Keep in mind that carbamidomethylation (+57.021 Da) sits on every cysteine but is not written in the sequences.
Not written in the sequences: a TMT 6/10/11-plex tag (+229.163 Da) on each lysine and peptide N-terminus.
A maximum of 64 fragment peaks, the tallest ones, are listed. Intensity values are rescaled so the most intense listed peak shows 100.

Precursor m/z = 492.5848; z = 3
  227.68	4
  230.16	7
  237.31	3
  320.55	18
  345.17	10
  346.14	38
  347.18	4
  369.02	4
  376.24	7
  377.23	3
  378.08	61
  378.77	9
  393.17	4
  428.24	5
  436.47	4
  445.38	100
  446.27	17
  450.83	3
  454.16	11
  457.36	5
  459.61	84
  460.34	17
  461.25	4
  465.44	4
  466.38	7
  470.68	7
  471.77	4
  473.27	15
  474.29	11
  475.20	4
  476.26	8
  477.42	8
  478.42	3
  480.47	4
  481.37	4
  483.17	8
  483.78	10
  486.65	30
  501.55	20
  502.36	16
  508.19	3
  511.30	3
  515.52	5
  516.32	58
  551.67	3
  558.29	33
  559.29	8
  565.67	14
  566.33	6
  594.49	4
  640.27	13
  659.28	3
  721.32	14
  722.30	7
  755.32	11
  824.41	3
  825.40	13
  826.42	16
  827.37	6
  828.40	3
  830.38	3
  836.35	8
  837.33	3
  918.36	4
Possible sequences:
1. SHGQ[+0.9840]DYLVGNR 98%
Modifications: deamidation on Q4; Precursor error: -2.8 ppm; Cleavages seen: 7 of 10; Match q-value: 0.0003; Precursor neutral mass: 1474.733 Da
Marked peaks: y4 at 445.38, b6(2+) at 459.61, b5(2+) at 378.08, b7(2+) at 516.32, y3 at 346.14, y5 at 558.29, precursor-18(3+) at 486.65, b4(2+) at 320.55, y4+i at 446.27, b8(2+) at 565.67, y6 at 721.32, b4 at 640.27, b5 at 755.32, b2 at 454.16, y8(2+) or a3 at 483.17, y7 at 836.35, y5+i at 559.29, y6+i at 722.30, b6 at 918.36, b3 at 511.30, y7+i at 837.33

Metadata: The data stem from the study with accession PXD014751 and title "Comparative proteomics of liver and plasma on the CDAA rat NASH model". The sample was sourced from Rattus norvegicus. The protein sample was treated with trypsin for digestion. The spectra come from Orbitrap Fusion Lumos, and fragmentation was by CID. MS2 resolution: low (0.5 m/z tolerance).